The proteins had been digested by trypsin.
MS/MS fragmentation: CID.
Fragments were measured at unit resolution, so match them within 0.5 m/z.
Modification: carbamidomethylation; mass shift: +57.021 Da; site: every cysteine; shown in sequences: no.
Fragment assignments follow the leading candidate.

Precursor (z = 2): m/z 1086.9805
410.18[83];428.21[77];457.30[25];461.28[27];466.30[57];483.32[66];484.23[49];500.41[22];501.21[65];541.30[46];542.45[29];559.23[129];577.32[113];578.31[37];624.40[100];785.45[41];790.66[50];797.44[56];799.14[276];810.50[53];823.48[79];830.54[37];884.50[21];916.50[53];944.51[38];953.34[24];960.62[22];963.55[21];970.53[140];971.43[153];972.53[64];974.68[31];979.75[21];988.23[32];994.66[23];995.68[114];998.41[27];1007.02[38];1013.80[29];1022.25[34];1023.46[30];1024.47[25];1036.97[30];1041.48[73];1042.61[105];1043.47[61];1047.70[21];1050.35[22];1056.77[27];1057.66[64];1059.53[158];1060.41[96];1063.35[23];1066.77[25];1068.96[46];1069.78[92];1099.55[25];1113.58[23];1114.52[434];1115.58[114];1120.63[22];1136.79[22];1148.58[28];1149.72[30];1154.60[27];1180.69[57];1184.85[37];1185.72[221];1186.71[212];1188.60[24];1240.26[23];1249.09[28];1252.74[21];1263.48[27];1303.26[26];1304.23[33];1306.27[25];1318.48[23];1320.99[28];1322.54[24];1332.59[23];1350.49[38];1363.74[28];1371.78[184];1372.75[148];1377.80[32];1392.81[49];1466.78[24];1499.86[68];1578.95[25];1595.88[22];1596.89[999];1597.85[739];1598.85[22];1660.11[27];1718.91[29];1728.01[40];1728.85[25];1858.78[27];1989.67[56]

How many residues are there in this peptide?
The peptide has 17 residues.

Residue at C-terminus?
Arginine (R).

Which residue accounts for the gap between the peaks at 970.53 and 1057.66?
The two peaks differ by 87.13; this matches serine (S), residue mass 87.03.

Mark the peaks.
461.28,y3 +YLR(+10)
624.40,y4 +Y
810.50,y5 +W
970.53,y6 +C
1057.66,y7 +S
1114.52,y8 +G
1185.72,y9 +A
1371.78,y10 +W
1499.86,y11 +Q
1596.89,y12 +P
799.14,y12^2
577.32,b5
1059.53,b9
1363.74,b12 +GSC
1578.95,y12-H2O
428.21,b4-H2O
559.23,b5-H2O
785.45,b7-NH3
971.43,b8-NH3
1041.48,b9-H2O
1042.61,b9-NH3
1099.55,b10-NH3
1858.78,b15-NH3
578.31,b5 iso1
972.53,b8-NH3 iso1
1043.47,b9-NH3 iso1
1060.41,b9 iso1
1115.58,y8 iso1
1372.75,y10 iso1
1597.85,y12 iso1

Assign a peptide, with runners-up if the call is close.
ETNTMPQWAGSCWYYLR(+10) [99%]

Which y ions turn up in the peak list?
y3, y4, y5, y6, y7, y8, y9, y10, y11 and y12.

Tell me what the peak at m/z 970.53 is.
m/z 970.53 is identified as y6, representing the last 6 residues (CWYYLR), charge 1+.

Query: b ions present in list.
b5, b9 and b12.

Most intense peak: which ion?
Identity of m/z 1596.89: y12 - the last 12 residues (PQWAGSCWYYLR), charge 1+.